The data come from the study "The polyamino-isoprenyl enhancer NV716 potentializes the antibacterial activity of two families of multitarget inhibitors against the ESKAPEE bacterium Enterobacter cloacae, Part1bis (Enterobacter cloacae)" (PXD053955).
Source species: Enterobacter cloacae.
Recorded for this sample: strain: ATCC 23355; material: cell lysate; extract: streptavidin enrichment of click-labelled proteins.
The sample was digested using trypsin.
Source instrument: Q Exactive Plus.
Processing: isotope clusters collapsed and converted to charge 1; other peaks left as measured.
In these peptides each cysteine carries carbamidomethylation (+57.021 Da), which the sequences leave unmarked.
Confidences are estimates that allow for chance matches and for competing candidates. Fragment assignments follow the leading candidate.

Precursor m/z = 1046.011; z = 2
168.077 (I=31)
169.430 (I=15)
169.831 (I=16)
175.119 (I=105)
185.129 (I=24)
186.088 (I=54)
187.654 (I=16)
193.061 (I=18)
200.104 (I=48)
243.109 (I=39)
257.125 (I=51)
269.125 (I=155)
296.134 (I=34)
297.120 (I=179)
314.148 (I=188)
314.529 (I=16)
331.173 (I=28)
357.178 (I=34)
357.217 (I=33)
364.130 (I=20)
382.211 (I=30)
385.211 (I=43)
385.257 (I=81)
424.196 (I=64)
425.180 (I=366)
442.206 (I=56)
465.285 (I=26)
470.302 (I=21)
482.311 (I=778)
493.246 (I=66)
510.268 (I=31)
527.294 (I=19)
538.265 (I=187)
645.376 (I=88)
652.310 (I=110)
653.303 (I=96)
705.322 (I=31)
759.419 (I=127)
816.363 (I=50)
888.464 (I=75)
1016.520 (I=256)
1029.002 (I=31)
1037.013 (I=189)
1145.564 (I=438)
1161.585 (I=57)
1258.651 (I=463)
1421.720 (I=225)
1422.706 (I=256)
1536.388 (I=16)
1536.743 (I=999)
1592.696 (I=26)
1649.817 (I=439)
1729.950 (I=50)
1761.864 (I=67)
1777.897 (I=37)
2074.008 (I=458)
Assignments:
ion	m/z
b2-H2O	168.077
y1	175.119
b2	186.088
int AQ	200.104
b3	243.109
int GAQ	257.125
b4-H2O	296.134
b4-NH3	297.120
b4	314.148
int QID	357.178
y3	385.257
b5-H2O	424.196
b5-NH3	425.180
b5	442.206
y4-NH3	465.285
y4	482.311
b6-NH3	538.265
y5	645.376
b7-H2O	652.310
y6	759.419
b8-NH3	816.363
y7	888.464
y8	1016.520
precursor-H2O²⁺	1037.013
y9	1145.564
y10	1258.651
y11	1421.720
y12	1536.743
b14-NH3	1592.696
y13	1649.817
y14	1777.897
Candidate: QGGAQIDYLEQENYPPLR, probability 0.99
Modified residues: none
Elemental formula: C92H139N25O31
Calculated mass: 2090.0069 Da
Share of listed intensity explained: 78%
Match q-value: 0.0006
Protein: 3-phosphoshikimate 1-carboxyvinyltransferase (aroA, A0AAW6S159)
Position in protein: 135-152
Organism: Enterobacter cloacae
Neutral mass: 2090.007 Da